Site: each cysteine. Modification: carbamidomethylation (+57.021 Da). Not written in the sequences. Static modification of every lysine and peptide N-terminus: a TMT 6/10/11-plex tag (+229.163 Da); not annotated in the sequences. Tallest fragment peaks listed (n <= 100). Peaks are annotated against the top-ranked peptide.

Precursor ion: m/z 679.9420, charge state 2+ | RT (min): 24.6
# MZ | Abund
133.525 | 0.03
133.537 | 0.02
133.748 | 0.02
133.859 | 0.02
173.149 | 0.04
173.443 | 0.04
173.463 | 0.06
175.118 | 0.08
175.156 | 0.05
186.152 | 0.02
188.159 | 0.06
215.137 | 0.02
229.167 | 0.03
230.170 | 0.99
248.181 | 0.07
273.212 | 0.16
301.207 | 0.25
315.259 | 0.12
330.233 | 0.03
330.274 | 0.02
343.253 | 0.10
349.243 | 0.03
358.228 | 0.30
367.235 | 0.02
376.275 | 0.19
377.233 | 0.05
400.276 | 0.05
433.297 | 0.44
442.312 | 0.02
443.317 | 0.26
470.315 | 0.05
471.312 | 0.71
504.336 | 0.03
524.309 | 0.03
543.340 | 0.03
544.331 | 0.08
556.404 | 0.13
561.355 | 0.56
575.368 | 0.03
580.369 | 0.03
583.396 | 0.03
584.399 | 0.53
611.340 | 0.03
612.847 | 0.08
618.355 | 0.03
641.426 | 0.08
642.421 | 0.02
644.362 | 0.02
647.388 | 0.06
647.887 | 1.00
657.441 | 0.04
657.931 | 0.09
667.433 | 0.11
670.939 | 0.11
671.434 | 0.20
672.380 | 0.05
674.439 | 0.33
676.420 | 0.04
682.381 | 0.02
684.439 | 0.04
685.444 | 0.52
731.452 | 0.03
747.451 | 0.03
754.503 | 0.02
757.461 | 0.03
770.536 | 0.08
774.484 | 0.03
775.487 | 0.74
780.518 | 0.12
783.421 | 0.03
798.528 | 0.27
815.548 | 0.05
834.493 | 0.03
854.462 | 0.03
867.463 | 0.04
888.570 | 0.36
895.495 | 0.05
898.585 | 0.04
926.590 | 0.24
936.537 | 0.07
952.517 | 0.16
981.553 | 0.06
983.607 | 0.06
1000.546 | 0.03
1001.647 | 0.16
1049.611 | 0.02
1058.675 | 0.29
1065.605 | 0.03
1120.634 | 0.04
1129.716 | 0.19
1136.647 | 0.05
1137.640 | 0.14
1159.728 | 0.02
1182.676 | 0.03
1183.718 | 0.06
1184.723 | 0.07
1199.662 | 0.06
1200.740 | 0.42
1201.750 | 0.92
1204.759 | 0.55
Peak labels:
mz,ion
376.275,y1 +K
433.297,y2 +G
561.355,y3 +Q
674.439,y4 +I
775.487,y5 +T
888.570,y6 +I
1001.647,y7 +L
1058.675,y8 +G
301.207,b1 +A
358.228,b2 +G
471.312,b3 +L
584.399,b4 +I
685.444,b5 +T
798.528,b6 +I
926.590,b7 +Q
983.607,b8 +G
544.331,y3-NH3
667.433,b5-H2O
780.518,b6-H2O
273.212,a1
330.233,a2
443.317,a3
556.404,a4
770.536,a6
898.585,a7
670.939,precursor-H2O^2+
671.434,precursor-NH3^2+
215.137,internal-IT
230.170,whole tag
ID: AGLITIQGK
Est. probability: 99%
Other contenders: none found
Modified residues: only the fixed ones | Elemental formula: C56[13C]8H113N13[15N]2O16 | Calculated monoisotopic mass: 1357.8699 Da | Precursor error: -0.3 ppm | Matched intensity: 58% | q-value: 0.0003 | Organism: Arabidopsis thaliana | Residues the ladder does not order: none
Further peaks fit a co-eluting peptide: FFSATAQK/2 at m/z 679.40, with y2 504.336, b2 524.309, y3 575.368, b3 611.340, y4 676.420, y5 747.451, b5 783.421, y6 834.493, b6 854.462, y7 981.553

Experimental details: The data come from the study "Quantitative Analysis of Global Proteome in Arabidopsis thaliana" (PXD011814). Origin (species): Arabidopsis thaliana. Quantitative proteomics of Arabidopsis thaliana seedlings comparing the gr1 mutant with wild type. Samples were TMT 6-plex labelled, pooled and fractionated by high pH reverse-phase HPLC, so each run is one fraction of the mixed sample. Recorded for this sample: material: seedling. Proteins were proteolysed with trypsin. Instrument: Q Exactive; fragmentation: HCD.